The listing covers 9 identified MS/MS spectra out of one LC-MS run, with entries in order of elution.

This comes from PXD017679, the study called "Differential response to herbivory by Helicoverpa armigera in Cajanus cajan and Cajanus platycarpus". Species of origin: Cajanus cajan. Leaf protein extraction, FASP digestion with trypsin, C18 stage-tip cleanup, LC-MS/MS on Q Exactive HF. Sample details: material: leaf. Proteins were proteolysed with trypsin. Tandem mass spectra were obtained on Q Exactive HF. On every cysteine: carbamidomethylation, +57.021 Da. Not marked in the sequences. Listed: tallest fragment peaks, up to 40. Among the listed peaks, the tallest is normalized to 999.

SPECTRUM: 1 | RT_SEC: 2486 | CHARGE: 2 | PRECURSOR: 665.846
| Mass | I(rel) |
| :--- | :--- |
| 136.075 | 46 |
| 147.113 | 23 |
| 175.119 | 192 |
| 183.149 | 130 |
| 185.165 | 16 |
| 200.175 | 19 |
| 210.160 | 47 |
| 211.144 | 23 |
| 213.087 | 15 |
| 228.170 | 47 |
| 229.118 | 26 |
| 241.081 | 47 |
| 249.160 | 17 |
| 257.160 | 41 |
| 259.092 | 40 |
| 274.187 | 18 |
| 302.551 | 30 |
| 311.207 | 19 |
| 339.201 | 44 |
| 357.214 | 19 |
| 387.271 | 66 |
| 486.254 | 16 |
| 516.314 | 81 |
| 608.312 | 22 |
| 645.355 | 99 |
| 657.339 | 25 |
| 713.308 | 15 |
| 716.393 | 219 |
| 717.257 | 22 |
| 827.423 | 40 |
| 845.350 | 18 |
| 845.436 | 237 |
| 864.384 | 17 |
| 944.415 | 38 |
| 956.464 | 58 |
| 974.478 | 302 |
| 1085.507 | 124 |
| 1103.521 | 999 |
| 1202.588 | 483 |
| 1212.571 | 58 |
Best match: KVEEEAEEIVR, 99%
Mods: none; Molecular formula: C56H95N15O22; Calculated mass: 1329.6776 Da; Explained intensity: 88%; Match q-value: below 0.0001; Protein's organism: Cajanus cajan; Residues whose order the peaks leave open: none
Fragment assignments: 1103.521 (y9); 1202.588 (y10); 974.478 (y8); 845.436 (y7); 716.393 (y6); 175.119 (y1); 1085.507 (y9-H2O); 645.355 (y5); 516.314 (y4); 387.271 (y3); 956.464 (y8-H2O); 210.160 (b2-H2O); 241.081 (int. EE-H2O); 228.170 (b2); 339.201 (b3-H2O); 257.160 (y2-NH3); 827.423 (y7-H2O); 259.092 (int. EE); 944.415 (b8); 229.118 (int. VE); 211.144 (b2-NH3); 200.175 (a2); 357.214 (b3); 274.187 (y2); 486.254 (b4)

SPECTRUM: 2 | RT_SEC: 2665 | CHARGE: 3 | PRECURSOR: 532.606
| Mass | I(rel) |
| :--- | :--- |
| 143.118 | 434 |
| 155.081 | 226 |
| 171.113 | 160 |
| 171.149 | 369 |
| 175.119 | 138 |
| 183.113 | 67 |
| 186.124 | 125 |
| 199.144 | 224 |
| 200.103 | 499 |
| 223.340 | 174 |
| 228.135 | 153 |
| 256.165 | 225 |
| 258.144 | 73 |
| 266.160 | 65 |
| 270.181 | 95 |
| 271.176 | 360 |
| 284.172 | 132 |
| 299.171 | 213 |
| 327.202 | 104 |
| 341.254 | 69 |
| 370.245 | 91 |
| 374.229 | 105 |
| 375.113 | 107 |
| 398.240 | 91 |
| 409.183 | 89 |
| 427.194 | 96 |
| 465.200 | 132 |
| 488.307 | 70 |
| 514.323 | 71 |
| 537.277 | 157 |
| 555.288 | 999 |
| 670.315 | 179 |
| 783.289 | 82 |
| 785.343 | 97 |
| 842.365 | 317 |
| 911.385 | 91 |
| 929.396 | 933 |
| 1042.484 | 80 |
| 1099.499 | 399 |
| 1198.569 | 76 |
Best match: AGAVVVGISGDDPSSHK, 99%
Mods: none; Molecular formula: C67H110N20O25; Calculated mass: 1594.7951 Da; Explained intensity: 85%; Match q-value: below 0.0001; Protein's organism: Cajanus cajan; Residues whose order the peaks leave open: A1-A3, P13-S15, H16-K17
Fragment assignments: 555.288 (y5); 929.396 (y9); 200.103 (b3); 143.118 (int. AV-CO); 1099.499 (y11); 171.149 (int. VV-CO); 271.176 (a4); 842.365 (y8); 256.165 (int. VVG); 199.144 (int. VV); 299.171 (b4); 670.315 (y6); 171.113 (int. AV); 537.277 (y5-H2O); 228.135 (int. GAV); 284.172 (y2); 465.200 (y9 2+); 375.113 (int. SGDD); 327.202 (int. GAVV); 785.343 (y7); 270.181 (int. AVV); 911.385 (y9-H2O); 370.245 (a5); 398.240 (b5); 409.183 (int. PSSH); 1042.484 (y10); 1198.569 (y12); 258.144 (int. GIS); 266.160 (y2-H2O)

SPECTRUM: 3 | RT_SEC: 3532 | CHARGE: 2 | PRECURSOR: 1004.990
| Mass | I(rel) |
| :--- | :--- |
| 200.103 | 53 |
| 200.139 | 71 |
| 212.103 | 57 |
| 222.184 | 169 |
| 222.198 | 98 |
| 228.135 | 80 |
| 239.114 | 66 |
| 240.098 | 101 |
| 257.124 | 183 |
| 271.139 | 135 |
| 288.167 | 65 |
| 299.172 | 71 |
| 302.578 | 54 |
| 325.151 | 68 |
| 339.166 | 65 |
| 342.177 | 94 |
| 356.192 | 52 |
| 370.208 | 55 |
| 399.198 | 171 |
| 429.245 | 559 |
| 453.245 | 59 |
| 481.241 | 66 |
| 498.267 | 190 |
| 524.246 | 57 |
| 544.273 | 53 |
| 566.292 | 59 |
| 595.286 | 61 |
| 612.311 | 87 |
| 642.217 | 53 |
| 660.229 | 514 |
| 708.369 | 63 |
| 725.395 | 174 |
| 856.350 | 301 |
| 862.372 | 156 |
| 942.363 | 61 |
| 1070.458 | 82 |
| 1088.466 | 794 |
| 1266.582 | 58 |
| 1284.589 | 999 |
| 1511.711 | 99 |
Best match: AAQQVNIPVPEGCTDPNAK, 99%
Mods: only the fixed ones; Molecular formula: C84H137N25O30S; Calculated mass: 2007.9684 Da; Explained intensity: 78%; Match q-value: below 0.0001; Protein's organism: Cajanus cajan; Residues whose order the peaks leave open: A1-Q3, P8-V9, P10-E11, G12-T14, P16-K19
Fragment assignments: 1284.589 (y12); 1088.466 (y10); 429.245 (y4); 660.229 (int. PEGCTD); 498.267 (b5); 257.124 (int. QQ); 725.395 (b7); 399.198 (b4); 862.372 (y8); 271.139 (b3); 1511.711 (y14); 342.177 (int. QVN); 612.311 (b6); 1070.458 (y10-H2O); 228.135 (int. QV); 200.139 (y2-H2O); 481.241 (b5-NH3); 708.369 (b7-NH3); 595.286 (b6-NH3); 1266.582 (y12-H2O); 212.103 (int. PN); 544.273 (y5); 200.103 (int. AQ); 356.192 (int. QQV)

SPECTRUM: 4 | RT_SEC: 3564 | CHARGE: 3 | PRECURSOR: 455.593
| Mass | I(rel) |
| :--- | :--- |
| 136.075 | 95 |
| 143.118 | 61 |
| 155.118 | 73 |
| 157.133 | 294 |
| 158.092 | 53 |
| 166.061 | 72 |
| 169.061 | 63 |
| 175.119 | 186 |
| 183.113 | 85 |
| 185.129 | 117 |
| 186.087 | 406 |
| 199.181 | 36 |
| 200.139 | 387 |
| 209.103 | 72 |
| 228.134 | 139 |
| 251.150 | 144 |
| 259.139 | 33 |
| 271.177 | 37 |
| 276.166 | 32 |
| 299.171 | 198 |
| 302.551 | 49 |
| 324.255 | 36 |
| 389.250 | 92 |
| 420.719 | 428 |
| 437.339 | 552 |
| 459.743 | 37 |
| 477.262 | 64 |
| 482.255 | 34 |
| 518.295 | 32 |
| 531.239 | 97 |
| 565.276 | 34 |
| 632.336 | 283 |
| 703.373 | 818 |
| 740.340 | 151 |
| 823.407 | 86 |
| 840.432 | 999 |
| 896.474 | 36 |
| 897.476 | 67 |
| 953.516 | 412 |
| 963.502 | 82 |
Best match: LANILHANELTR, 99%
Mods: none; Molecular formula: C59H101N19O18; Calculated mass: 1363.7572 Da; Explained intensity: 76%; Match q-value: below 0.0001; Protein's organism: Cajanus cajan; Residues whose order the peaks leave open: L1-A2
Fragment assignments: 840.432 (y7); 703.373 (y6); 420.719 (y7 2+); 953.516 (y8); 186.087 (int. AN); 200.139 (int. NI-CO); 157.133 (a2); 632.336 (y5); 299.171 (b3); 175.119 (y1); 251.150 (int. LH); 228.134 (int. NI); 185.129 (b2); 389.250 (y3); 823.407 (y7-NH3); 209.103 (int. HA); 477.262 (y8 2+); 158.092 (y1-NH3); 271.177 (a3); 259.139 (y2-NH3); 276.166 (y2); 518.295 (y4)

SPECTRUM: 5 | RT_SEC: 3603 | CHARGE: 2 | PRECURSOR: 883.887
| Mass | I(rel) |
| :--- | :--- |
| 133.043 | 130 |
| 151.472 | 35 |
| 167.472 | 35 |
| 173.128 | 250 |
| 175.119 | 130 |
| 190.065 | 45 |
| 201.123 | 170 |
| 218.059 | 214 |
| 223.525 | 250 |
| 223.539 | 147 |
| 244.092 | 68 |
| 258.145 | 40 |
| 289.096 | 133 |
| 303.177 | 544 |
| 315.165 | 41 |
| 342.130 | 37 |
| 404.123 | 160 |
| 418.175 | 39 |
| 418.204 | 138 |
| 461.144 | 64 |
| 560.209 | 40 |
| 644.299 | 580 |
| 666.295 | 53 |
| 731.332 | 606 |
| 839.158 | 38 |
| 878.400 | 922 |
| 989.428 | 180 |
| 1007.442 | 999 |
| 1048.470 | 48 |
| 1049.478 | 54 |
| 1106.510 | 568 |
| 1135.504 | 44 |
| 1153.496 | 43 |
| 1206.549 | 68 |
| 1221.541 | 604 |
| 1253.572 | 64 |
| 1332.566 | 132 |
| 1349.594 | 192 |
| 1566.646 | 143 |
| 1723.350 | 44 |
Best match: SLGCQDVEFSPEDAGR, 99%
Mods: only the fixed ones; Molecular formula: C72H111N21O29S; Calculated mass: 1765.7577 Da; Explained intensity: 84%; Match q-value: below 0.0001; Protein's organism: Cajanus cajan; Residues whose order the peaks leave open: S1-L2, P11-E12, A14-G15
Fragment assignments: 1007.442 (y9); 878.400 (y8); 731.332 (y7); 1221.541 (y11); 644.299 (y6); 1106.510 (y10); 303.177 (y3); 173.128 (a2); 218.059 (int. GC); 989.428 (y9-H2O); 201.123 (b2); 404.123 (int. CQD); 1566.646 (y14); 418.204 (y4); 289.096 (int. CQ); 133.043 (imm. C(cam)); 175.119 (y1); 244.092 (int. QD); 461.144 (int. GCQD); 666.295 (y12-H2O 2+); 190.065 (int. GC-CO); 258.145 (b3); 418.175 (b4); 342.130 (int. PED)

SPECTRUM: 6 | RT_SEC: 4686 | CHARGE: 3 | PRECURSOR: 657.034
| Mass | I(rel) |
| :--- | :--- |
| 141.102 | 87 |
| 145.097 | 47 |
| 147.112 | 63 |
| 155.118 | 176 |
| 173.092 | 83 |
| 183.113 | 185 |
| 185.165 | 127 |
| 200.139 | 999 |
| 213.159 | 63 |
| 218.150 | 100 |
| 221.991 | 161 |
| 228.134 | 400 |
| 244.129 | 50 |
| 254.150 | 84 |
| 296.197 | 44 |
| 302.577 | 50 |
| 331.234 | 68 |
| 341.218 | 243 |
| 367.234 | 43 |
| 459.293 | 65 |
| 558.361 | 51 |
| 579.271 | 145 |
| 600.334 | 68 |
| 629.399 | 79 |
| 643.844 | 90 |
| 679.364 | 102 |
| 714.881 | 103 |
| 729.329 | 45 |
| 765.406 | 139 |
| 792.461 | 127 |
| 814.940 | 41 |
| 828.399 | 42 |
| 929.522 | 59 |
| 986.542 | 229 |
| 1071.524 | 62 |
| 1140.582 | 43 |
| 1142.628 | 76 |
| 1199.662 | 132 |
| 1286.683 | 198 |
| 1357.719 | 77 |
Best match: NILVTAASGGVGHYAVQLAK, 99%
Mods: none; Molecular formula: C88H145N25O26; Calculated mass: 1968.0793 Da; Explained intensity: 77%; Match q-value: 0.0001; Residues whose order the peaks leave open: N1-I2, G10-V11
Fragment assignments: 200.139 (a2); 228.134 (b2); 341.218 (b3); 986.542 (y9); 1286.683 (y13); 765.406 (y16 2+); 1199.662 (y12); 792.461 (y7); 185.165 (int. LV-CO); 714.881 (y15 2+); 679.364 (y14 2+); 218.150 (y2); 643.844 (y13 2+); 173.092 (int. TA); 629.399 (y6); 1357.719 (y14); 1142.628 (y11); 331.234 (y3); 600.334 (y12 2+); 459.293 (y4); 213.159 (int. LV); 147.112 (y1); 929.522 (y8); 558.361 (y5); 244.129 (int. TAA); 145.097 (int. TA-CO); 814.940 (y17 2+)

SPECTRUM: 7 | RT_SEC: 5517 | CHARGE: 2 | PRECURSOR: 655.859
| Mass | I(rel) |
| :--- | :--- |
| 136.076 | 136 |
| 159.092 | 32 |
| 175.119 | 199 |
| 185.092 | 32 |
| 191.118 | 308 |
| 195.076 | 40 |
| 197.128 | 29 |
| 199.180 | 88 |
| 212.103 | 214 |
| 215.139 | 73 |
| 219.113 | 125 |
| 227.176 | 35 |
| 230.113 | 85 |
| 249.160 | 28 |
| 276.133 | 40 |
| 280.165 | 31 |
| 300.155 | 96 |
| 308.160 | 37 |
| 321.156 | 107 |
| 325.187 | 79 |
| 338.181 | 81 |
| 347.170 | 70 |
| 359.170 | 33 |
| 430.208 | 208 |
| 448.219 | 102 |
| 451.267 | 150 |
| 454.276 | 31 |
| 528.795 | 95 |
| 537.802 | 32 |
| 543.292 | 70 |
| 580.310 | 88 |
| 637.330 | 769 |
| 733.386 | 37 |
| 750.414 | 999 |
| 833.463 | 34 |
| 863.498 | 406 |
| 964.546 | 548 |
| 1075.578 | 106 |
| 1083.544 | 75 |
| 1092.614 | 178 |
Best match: AFQTILGEIYR, 99%
Mods: none; Molecular formula: C61H95N15O17; Calculated mass: 1309.7030 Da; Explained intensity: 91%; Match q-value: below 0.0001; Protein's organism: Cajanus cajan; Residues whose order the peaks leave open: A1-F2
Fragment assignments: 750.414 (y6); 637.330 (y5); 964.546 (y8); 863.498 (y7); 191.118 (a2); 212.103 (int. QT-H2O); 430.208 (b4-H2O); 175.119 (y1); 1092.614 (y9); 451.267 (y3); 136.076 (imm. Y); 219.113 (b2); 321.156 (y2-NH3); 1075.578 (y9-NH3); 448.219 (b4); 300.155 (int. LGE); 580.310 (y4); 199.180 (int. IL-CO); 230.113 (int. QT); 338.181 (y2); 215.139 (int. TI); 347.170 (b3); 543.292 (b5-H2O); 276.133 (int. FQ); 733.386 (y6-NH3); 227.176 (int. IL); 537.802 (y9-H2O 2+); 197.128 (int. TI-H2O)

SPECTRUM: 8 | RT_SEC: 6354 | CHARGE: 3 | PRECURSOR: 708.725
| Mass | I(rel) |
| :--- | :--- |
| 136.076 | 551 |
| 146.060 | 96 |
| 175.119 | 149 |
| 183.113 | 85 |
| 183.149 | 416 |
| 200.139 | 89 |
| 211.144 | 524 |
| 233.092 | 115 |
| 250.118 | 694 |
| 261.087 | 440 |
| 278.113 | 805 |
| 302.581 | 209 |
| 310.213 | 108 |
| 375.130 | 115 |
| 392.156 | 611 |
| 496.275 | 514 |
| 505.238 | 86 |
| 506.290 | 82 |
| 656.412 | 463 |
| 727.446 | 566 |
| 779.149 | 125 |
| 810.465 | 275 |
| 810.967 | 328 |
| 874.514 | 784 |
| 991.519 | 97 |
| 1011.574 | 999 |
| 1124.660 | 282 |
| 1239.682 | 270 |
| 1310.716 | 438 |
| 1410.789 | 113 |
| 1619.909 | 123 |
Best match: NYNIPLVADIHFAPTVALR, 99%
Mods: none; Molecular formula: C99H154N26O26; Calculated mass: 2123.1528 Da; Explained intensity: 90%; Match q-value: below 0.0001; Protein's organism: Cajanus cajan; Residues whose order the peaks leave open: N1-Y2, P5-V7, P14-L18
Fragment assignments: 1011.574 (y9); 278.113 (b2); 874.514 (y8); 250.118 (a2); 392.156 (b3); 727.446 (y7); 136.076 (imm. Y); 211.144 (int. IP); 496.275 (int. PLVAD); 656.412 (y6); 261.087 (b2-NH3); 1310.716 (y12); 183.149 (int. IP-CO); 810.967 (y15 2+ M+1); 1124.660 (y10); 810.465 (y15 2+); 1239.682 (y11); 175.119 (y1); 375.130 (b3-NH3); 310.213 (int. PLV); 505.238 (b4); 506.290 (y9 2+)

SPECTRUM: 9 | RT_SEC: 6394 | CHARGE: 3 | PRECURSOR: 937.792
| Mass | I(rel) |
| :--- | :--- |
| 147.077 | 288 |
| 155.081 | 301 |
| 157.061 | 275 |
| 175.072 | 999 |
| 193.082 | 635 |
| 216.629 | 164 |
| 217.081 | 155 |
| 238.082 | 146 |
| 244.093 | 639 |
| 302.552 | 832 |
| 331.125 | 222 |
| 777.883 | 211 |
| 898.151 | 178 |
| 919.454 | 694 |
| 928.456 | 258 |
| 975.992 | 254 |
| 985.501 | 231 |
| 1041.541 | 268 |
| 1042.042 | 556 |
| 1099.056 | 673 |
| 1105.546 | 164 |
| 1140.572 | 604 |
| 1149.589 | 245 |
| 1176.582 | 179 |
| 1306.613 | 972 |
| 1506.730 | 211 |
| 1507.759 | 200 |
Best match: GPLNNWATHLSDPLHTTIIDTFSSSS, 90%
Mods: none; Molecular formula: C124H187N33O42; Calculated mass: 2810.3511 Da; Explained intensity: 60%; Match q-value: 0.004; Protein's organism: Cajanus cajan; Residues whose order the peaks leave open: G1-P2, L3-D12, P13-T17, T21-S24
Fragment assignments: 175.072 (y2-H2O); 1306.613 (b12); 919.454 (b17-H2O 2+); 1099.056 (b20 2+); 193.082 (y2); 1140.572 (b21-H2O 2+); 1042.042 (b19 2+ M+1); 155.081 (b2); 1041.541 (b19 2+); 928.456 (b17 2+); 975.992 (b18-H2O 2+); 217.081 (int. DT)